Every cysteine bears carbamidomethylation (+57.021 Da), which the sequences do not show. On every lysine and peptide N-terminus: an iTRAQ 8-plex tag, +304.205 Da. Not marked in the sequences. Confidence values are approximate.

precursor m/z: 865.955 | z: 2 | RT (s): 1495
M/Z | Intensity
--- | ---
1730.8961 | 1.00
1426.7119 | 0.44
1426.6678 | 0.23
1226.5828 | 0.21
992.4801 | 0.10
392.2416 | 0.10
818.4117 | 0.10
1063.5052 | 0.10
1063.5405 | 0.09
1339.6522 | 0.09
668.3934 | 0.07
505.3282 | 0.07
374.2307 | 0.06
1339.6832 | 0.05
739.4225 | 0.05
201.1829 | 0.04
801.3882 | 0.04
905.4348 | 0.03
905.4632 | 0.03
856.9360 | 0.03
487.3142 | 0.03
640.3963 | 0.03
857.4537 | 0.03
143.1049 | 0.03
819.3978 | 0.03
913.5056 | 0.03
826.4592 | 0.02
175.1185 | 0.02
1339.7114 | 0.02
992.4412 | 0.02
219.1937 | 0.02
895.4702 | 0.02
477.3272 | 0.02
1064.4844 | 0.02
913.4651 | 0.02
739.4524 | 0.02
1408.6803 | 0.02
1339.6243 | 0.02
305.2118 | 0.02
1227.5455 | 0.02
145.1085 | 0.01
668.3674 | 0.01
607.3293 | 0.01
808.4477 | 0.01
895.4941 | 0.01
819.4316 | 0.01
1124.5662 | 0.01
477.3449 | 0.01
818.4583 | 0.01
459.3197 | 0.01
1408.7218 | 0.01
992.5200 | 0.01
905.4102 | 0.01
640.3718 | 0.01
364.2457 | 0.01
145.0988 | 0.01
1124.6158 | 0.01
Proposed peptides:
1) SLYASSPGGPYATR, probability 0.99
Mods: only the fixed ones | Monoisotopic mass: 1729.8942 Da | Explained intensity: 63% | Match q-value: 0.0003 | From protein: Vimentin (VIM, A0ABI7YXG4) | Taxon: Felis catus | Observed mass: 1729.895 Da | Stretches of unproven order: P7-G9, P10-T13
Fragment annotation:
y1 175.1185
intact tag 305.2118
a1 364.2457
b1 392.2416
a2 477.3272
b2-H2O 487.3142
b2 505.3282
y5 607.3293
a3 640.3963
b3 668.3934
b4 739.4225
y8-NH3 801.3882
b5-H2O 808.4477
y8 818.4117
b5 826.4592
precursor-H2O++ 856.9360
precursor-NH3++ 857.4537
b6-H2O 895.4941
y9 905.4348
b6 913.5056
y10 992.4801
b7-H2O 992.5200
y11 1063.5052
y12 1226.5828
y13 1339.6522
precursor 1730.8961

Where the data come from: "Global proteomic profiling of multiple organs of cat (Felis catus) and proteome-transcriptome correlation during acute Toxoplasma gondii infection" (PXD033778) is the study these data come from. Sample origin: Felis catus. Experimental condition: time: 7 days post-infection. Digest: trypsin. Instrument of acquisition: TripleTOF 5600.